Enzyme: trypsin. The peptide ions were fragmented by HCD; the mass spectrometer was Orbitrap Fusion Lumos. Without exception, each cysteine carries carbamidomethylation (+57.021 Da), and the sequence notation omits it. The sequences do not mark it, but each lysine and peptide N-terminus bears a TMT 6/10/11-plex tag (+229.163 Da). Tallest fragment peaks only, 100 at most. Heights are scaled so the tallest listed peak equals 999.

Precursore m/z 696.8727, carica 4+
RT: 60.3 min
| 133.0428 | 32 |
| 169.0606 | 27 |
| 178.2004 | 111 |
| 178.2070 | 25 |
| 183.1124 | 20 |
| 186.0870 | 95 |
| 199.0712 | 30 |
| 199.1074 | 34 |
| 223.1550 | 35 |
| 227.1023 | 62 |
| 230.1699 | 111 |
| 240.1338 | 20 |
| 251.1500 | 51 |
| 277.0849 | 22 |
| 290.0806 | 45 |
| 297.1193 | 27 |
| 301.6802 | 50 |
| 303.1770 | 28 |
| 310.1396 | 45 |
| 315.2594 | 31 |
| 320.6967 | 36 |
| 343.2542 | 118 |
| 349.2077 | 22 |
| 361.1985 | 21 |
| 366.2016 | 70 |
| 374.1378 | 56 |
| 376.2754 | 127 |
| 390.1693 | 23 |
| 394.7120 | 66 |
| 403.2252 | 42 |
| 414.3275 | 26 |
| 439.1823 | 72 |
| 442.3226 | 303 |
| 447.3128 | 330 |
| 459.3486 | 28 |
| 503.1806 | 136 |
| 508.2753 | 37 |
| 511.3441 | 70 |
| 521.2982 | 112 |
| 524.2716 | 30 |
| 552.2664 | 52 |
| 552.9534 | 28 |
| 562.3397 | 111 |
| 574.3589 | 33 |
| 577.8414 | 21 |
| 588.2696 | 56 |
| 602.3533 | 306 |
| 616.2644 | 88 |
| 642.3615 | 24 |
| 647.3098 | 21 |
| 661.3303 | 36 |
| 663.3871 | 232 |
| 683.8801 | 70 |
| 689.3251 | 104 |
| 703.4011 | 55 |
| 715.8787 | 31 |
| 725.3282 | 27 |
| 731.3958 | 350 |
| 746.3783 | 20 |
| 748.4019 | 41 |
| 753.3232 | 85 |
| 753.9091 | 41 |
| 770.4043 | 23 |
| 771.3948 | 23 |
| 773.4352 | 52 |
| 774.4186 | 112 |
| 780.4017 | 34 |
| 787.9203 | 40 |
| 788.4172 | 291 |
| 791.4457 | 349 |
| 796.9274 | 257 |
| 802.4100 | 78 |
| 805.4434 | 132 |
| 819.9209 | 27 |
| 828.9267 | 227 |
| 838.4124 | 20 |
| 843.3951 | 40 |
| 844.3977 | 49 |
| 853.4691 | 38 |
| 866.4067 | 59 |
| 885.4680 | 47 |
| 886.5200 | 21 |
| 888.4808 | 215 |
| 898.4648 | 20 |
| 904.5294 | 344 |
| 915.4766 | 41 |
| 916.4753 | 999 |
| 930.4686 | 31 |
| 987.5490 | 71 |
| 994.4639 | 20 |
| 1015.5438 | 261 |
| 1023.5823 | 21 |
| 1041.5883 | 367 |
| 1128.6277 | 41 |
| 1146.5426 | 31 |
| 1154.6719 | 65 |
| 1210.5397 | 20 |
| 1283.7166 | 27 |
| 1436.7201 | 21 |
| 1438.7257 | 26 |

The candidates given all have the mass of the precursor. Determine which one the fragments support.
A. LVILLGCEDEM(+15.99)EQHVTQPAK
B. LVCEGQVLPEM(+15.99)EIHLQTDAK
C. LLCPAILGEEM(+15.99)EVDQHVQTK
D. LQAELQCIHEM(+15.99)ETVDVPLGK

B (LVCEGQVLPEM(+15.99)EIHLQTDAK). In terms of matched b and y ions, the counts are 4 for A, 25 for B, 2 for C and 2 for D.

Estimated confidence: 99%
Peak labels: 376.2754 (y1), 447.3128 (y2), 562.3397 (y3), 663.3871 (y4), 791.4457 (y5), 904.5294 (y6), 1041.5883 (y7), 521.2982 (y7(2+)), 1154.6719 (y8), 577.8414 (y8(2+)), 1283.7166 (y9), 642.3615 (y9(2+)), 715.8787 (y10(2+)), 780.4017 (y11(2+)), 828.9267 (y12(2+)), 552.9534 (y12(3+)), 885.4680 (y13(2+)), 343.2542 (b1), 442.3226 (b2), 602.3533 (b3), 731.3958 (b4), 788.4172 (b5), 916.4753 (b6), 1015.5438 (b7), 1128.6277 (b8), 773.4352 (y5-H2O), 774.4186 (y5-NH3), 886.5200 (y6-H2O), 1023.5823 (y7-H2O), 683.8801 (y10-CH4SO(2+)), 748.4019 (y11-CH4SO(2+)), 771.3948 (y11-H2O(2+)), 796.9274 (y12-CH4SO(2+)), 819.9209 (y12-H2O(2+)), 853.4691 (y13-CH4SO(2+)), 770.4043 (b5-H2O), 898.4648 (b6-H2O), 315.2594 (a1), 414.3275 (a2), 574.3589 (a3), 703.4011 (a4), 888.4808 (a6), 987.5490 (a7), 186.0870 (internal-GQ), 199.1074 (internal-PE-CO), 223.1550 (internal-IH-CO), 227.1023 (internal-PE), 251.1500 (internal-IH), 277.0849 (internal-EM(+15.99)), 290.0806 (internal-CE), 374.1378 (internal-PEM(+15.99)), 390.1693 (internal-M(+15.99)EI), 503.1806 (internal-PEM(+15.99)E), 616.2644 (internal-PEM(+15.99)EI), 753.3232 (internal-PEM(+15.99)EIH), 133.0428 (Imm-C(cam)), 230.1699 (whole tag)